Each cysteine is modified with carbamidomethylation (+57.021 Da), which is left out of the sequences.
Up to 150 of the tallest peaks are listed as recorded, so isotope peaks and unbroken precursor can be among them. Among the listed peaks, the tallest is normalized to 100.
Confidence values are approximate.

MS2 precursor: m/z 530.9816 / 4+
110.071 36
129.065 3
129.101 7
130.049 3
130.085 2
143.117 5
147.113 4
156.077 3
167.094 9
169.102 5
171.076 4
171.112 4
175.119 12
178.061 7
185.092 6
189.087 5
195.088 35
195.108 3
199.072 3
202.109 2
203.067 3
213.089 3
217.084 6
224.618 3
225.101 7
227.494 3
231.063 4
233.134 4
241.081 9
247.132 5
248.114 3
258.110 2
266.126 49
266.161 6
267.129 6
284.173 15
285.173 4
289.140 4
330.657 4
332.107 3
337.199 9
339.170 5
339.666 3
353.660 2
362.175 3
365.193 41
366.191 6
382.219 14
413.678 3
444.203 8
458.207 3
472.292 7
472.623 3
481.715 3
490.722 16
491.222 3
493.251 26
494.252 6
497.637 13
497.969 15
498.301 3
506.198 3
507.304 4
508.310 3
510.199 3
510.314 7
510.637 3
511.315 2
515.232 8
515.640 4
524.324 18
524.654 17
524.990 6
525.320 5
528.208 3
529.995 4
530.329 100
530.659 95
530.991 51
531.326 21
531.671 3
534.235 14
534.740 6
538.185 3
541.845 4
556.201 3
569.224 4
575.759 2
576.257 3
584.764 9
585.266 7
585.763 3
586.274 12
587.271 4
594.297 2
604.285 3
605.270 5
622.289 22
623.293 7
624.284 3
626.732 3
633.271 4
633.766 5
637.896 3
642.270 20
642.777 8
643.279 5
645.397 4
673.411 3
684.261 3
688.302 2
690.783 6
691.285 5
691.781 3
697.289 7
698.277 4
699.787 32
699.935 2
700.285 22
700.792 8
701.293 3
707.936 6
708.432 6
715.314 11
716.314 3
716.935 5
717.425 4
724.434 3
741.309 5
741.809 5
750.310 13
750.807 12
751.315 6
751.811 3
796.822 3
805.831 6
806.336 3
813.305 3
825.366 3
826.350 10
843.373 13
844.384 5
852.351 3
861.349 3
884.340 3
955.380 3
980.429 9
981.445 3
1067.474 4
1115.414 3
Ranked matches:
1) GHAVQETDDTSHQEAACHK - very high, 99%
Modifications: only the fixed ones
Formula: C84H129N29O34S
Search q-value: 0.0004
From protein: Alpha-1-antiproteinase (SERPINA1, P34955)
Species: Bos taurus
Neutral mass: 2119.897 Da
Fragment ions:
imm H 110.071
y1-H2O 129.101
y1-NH3 130.085
AV-CO internal 143.117
y1 147.113
a2 167.094
TS-H2O internal 171.076
AV internal 171.112
TS internal 189.087
b2 195.088
TD-H2O internal 199.072
DD-CO internal 203.067
TD internal 217.084
DD internal 231.063
b5++ 247.132
b3-H2O 248.114
QE internal 258.110
b3 266.126
y2-H2O 266.161
b3 13C 267.129
y2 284.173
y2 13C 285.173
TDD internal 332.107
a4 337.199
b7-NH3++ 353.660
b7++ 362.175
b4 365.193
y7-NH3++ 413.678
y3 444.203
y8-H2O++ 481.715
y8++ 490.722
y8++ 13C 491.222
b5 493.251
b5 13C 494.252
y4 515.232
y9++ 534.235
y9++ 13C 534.740
y10-H2O++ 575.759
y10-NH3++ 576.257
y10++ 584.764
y10++ 13C 585.266
y10++ 13C2 585.763
y5 586.274
a6 594.297
b6-H2O 604.285
b6-NH3 605.270
b6 622.289
b6 13C 623.293
y11-H2O++ 633.271
y11-NH3++ 633.766
y11++ 642.270
y11++ 13C 642.777
y11++ 13C2 643.279
y12-H2O++ 690.783
y12-H2O++ 13C 691.285
y12-H2O++ 13C2 691.781
y12++ 699.787
y12++ 13C 700.285
y12++ 13C2 700.792
y12++ 13C3 701.293
y6 715.314
y6 13C 716.314
y13-H2O++ 741.309
y13-NH3++ 741.809
y13++ 750.310
y13++ 13C 750.807
y13++ 13C2 751.315
y13++ 13C3 751.811
y14-H2O++ 805.831
y14-H2O++ 13C 806.336
y7-H2O 825.366
y7-NH3 826.350
y7 843.373
y7 13C 844.384
y8 980.429
y9 1067.474

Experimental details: Sample: Bos taurus. Sample conditions: strain: Holstein; material: rumen epithelium. Peptides were produced with trypsin as the protease. The peptide ions were fragmented by HCD; the mass spectrometer was Q Exactive HF.